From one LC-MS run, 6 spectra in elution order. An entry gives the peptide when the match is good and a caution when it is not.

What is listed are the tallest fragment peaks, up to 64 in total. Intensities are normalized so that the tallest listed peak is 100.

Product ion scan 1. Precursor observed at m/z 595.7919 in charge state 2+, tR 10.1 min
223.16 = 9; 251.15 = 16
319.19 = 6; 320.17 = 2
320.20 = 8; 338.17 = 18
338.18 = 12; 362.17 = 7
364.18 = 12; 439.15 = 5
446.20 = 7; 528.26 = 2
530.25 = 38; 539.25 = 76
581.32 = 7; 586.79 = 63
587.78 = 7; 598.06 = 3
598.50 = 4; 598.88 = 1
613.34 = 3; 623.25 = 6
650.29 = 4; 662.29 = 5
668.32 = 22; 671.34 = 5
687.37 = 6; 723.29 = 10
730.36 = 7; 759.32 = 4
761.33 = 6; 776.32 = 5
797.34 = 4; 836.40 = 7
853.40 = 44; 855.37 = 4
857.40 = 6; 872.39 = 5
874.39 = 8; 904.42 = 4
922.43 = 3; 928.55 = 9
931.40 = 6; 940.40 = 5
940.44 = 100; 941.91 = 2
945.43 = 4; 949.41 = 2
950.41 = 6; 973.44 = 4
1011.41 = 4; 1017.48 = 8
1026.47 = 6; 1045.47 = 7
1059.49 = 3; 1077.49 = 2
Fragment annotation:
668.32 y6
853.40 y8
940.44 y9
1077.49 y10
539.25 y10++
251.15 b2
338.18 b3
872.39 b8
973.44 b9
922.43 y9-H2O
1059.49 y10-H2O
530.25 y10-H2O++
855.37 b8-NH3
1026.47 b10-H2O
223.16 a2
586.79 precursor-H2O++
Candidates:
#1 IHSGQFSDTAK: 0.99
Backbone bonds with an ion: 6 of 10

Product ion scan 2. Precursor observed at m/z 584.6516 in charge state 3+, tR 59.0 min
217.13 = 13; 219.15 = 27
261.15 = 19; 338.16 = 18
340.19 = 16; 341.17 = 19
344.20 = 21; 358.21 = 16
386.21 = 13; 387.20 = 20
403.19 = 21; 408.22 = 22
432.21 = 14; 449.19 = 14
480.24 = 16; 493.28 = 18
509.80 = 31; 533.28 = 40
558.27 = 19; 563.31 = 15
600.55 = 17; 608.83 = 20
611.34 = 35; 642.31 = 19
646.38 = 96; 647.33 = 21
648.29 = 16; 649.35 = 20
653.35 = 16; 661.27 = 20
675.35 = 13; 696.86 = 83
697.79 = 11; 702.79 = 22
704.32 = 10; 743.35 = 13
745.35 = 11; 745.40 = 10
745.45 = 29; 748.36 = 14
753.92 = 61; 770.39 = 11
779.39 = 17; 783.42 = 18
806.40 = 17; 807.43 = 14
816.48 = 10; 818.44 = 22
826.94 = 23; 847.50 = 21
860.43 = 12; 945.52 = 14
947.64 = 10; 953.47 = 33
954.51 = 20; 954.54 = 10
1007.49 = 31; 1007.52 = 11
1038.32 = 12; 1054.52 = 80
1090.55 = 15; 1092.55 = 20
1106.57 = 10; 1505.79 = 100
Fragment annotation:
533.28 y5
646.38 y6
745.45 y7
1090.55 y10
653.35 y12++
696.86 y13++
1505.79 y14
826.94 y15++
1007.49 b9
1106.57 b10
403.19 y4-NH3
818.44 y15-NH3++
219.15 a2
432.21 int. SSKE
Candidates:
#1 VFLSSKEDTVLLDSAK: 0.99
Backbone bonds with an ion: 8 of 15

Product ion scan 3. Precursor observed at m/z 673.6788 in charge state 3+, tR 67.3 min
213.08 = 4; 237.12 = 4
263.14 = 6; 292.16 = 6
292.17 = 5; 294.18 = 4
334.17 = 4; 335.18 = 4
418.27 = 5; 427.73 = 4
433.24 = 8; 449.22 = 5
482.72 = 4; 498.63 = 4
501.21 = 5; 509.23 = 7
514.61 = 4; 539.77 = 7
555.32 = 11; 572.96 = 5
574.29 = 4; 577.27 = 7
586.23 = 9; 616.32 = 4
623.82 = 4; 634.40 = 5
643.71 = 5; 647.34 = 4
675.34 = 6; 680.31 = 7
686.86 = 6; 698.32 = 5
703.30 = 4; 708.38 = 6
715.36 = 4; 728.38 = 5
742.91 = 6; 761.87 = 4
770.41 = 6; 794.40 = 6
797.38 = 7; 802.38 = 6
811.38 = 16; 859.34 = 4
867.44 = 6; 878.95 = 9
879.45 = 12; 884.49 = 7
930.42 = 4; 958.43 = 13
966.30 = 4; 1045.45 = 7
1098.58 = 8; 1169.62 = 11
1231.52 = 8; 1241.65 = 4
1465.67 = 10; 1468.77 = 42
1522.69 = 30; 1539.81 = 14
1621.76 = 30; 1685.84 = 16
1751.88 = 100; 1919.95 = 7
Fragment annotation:
418.27 y4
555.32 y5
884.49 y8
1098.58 y10
1169.62 y11
728.38 y14++
1685.84 y16
878.95 y17++
1919.95 y18
263.14 b2
433.24 b4
867.44 y8-NH3
879.45 y17++ M+1
Candidates:
#1 VYAVMNTAADVTDLHLASK: 0.99
Backbone bonds with an ion: 10 of 18

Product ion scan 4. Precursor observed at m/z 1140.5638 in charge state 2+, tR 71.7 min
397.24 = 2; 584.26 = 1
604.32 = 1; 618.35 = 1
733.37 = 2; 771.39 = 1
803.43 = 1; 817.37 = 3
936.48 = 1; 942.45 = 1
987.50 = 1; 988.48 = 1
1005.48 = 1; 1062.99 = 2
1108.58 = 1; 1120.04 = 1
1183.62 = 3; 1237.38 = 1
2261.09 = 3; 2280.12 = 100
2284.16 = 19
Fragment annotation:
618.35 y6
733.37 y7
942.45 y18++
397.24 b4
771.39 b8
1005.48 b10
987.50 b10-H2O
2280.12 precursor
Candidates:
#1 IPSVSADTAYSQDVIDTAEAVK: 0.60
#2 anything else: 0.40

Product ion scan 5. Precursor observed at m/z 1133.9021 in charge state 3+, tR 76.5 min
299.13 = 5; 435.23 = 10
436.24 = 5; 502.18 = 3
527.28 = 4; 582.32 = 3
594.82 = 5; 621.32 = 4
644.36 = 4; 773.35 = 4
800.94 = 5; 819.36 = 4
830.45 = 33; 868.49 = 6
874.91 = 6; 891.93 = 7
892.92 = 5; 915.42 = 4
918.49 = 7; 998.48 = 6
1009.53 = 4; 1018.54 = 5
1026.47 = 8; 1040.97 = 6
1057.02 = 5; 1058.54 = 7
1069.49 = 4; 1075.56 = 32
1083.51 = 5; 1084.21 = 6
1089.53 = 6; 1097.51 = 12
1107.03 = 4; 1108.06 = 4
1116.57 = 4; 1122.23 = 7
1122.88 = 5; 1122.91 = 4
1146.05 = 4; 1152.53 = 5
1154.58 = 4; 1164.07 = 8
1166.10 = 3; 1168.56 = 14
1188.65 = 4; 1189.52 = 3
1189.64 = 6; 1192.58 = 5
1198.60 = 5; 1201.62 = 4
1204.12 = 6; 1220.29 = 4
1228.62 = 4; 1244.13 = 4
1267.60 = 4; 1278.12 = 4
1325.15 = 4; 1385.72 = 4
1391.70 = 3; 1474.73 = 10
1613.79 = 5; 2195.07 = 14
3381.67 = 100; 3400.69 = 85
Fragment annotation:
435.23 y3
830.45 y7
1018.54 y9
1075.56 y10
1188.65 y11
594.82 y11++
1116.57 y22++
1166.10 y23++
1201.62 y24++
1069.49 b10
1168.56 b11
1058.54 y10-NH3
1385.72 y13-NH3
1057.02 y21-H2O++
1108.06 y22-NH3++
Candidates:
#1 IGFTTNSNYAVTNGDNIGTGTILGTSPLANPYR: 0.90
Backbone bonds with an ion: 8 of 32

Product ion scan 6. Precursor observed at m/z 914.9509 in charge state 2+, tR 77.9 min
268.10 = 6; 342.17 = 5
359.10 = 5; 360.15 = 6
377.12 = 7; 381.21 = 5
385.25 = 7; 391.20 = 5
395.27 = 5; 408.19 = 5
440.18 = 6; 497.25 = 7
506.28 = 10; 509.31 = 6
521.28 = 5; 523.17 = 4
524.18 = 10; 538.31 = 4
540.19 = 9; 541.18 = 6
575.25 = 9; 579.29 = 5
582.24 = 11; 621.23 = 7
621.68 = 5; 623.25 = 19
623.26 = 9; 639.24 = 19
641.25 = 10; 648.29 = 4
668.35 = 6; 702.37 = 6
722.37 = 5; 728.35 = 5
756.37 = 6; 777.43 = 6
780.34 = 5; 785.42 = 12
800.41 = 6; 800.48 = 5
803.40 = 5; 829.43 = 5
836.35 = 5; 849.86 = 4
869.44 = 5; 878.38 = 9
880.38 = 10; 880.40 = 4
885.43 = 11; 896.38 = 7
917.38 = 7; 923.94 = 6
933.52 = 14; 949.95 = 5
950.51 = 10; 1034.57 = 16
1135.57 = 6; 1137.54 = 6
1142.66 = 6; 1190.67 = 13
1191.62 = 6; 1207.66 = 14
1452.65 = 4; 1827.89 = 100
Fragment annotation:
933.52 y8
1034.57 y9
1190.67 y11
800.41 y14++
377.12 b4
540.19 b5
639.24 b6
896.38 b9
359.10 b4-H2O
575.25 b6-CH4SO
621.23 b6-H2O
878.38 b9-H2O
Candidates:
#1 GDGM(ox)YVGVTPALFINMK: 0.90
Backbone bonds with an ion: 6 of 16

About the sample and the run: The material is from Flavobacterium johnsoniae. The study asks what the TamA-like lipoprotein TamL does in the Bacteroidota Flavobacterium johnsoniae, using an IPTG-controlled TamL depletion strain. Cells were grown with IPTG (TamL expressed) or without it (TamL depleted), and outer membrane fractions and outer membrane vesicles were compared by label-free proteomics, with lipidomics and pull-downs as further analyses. Outer membrane or OMV proteins digested by FASP with trypsin; nanoLC (C18 Aurora 25 cm, 60 min gradient) on timsTOF Pro with DDA-PASEF. Peptides were generated by digestion with trypsin. Source instrument: timsTOF Pro.